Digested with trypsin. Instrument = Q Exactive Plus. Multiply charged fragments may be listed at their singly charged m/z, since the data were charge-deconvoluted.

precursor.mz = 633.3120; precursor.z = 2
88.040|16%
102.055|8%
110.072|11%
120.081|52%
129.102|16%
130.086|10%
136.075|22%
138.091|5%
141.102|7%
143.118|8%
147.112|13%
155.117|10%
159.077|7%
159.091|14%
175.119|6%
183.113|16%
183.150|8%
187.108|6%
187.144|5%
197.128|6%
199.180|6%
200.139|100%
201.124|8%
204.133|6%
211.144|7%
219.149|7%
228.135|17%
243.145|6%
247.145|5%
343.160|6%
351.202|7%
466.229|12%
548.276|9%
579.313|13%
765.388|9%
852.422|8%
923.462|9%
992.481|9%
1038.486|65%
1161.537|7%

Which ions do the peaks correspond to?
147.112 [y_1], 204.133 [y_2], 351.202 [y_3], 466.229 [y_4], 579.313 [y_5], 765.388 [y_6], 852.422 [y_7], 923.462 [y_8], 1038.486 [y_9], 228.135 [b_2], 343.160 [b_3], 129.102 [y_1-H2O], 130.086 [y_1-NH3], 187.108 [y_2-NH3], 200.139 [a_2], 159.077 [int(AS)], 88.040 [imm D], 120.081 [imm F], 159.091 [imm W]

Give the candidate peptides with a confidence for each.
NIDASWLS(fo)FGK [90%]

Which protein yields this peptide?
SusC-like TonB-dependent receptor (Fjoh_0403, A5FMY7), residues 683 to 693.

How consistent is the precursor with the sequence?
The theoretical value, m/z 633.3117, yields a relative error of +0.5 ppm.

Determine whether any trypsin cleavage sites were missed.
None.

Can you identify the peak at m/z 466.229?
m/z 466.229 = y_4; the last 4 residues (SFGK), charge 1+.